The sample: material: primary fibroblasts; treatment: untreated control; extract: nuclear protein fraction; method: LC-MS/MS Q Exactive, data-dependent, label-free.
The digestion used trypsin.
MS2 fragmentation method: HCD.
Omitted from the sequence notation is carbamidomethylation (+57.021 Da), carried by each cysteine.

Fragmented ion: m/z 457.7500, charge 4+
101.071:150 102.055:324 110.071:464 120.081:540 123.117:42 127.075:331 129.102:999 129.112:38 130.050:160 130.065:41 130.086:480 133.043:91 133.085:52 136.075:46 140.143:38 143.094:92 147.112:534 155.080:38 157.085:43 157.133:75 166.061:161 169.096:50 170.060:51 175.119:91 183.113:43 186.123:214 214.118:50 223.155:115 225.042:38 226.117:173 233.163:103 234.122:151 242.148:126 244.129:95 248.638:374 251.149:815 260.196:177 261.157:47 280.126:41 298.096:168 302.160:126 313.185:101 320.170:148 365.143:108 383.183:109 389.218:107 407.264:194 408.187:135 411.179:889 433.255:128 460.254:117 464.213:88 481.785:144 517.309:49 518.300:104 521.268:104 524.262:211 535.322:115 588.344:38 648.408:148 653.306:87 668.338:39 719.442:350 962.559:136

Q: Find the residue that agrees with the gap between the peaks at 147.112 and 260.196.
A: The match is leucine or isoleucine (L/I): gap 113.084, residue mass 113.084.

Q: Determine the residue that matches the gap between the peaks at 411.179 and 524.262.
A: For a gap of 113.083, the match is leucine or isoleucine (L/I), with residue mass 113.084.

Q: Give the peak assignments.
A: 147.112 -> y1; 260.196 -> y2; 407.264 -> y3; 535.322 -> y4; 648.408 -> y5; 719.442 -> y6; 962.559 -> y8; 481.785 -> y8^2+; 588.344 -> y10^2+; 251.149 -> b2; 411.179 -> b3; 524.262 -> b4; 653.306 -> b5; 129.102 -> y1-H2O; 130.086 -> y1-NH3; 517.309 -> y4-H2O; 518.300 -> y4-NH3; 223.155 -> a2; 383.183 -> a3; 186.123 -> internal NV-CO; 214.118 -> internal NV; 233.163 -> internal FL-CO; 242.148 -> internal LQ; 244.129 -> internal DK; 261.157 -> internal FL; 298.096 -> internal HC; 313.185 -> internal ALQ; 389.218 -> internal LQF; 460.254 -> internal ALQF; 101.071 -> imm. Q; 102.055 -> imm. E; 110.071 -> imm. H; 120.081 -> imm. F; 133.043 -> imm. C(cam)

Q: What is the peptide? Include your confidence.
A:
1. IHCLENVDKALQFLK [confident, 99%]

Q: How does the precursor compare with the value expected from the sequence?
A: Theory gives m/z 457.7501; the error is then -0.2 ppm.